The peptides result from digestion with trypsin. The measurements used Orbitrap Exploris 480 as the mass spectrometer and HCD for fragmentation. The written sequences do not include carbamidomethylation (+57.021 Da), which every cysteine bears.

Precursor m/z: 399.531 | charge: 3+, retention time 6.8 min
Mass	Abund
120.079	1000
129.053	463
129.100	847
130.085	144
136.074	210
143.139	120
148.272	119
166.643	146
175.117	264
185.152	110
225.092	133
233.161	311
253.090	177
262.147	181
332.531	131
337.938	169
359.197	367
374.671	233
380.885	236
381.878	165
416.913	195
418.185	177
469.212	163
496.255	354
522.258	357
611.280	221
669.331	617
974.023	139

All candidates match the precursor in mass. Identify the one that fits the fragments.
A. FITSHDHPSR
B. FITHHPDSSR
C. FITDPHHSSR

A
The b and y ions that match come to 6 for A, 2 for B and 2 for C.

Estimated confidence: secure
Labelled peaks: imm F = 120.079, y1 = 175.117, a2 = 233.161, y2 = 262.147, y3 = 359.197, y6^2+ = 374.671, y7^2+ = 418.185, y4 = 496.255, y5 = 611.280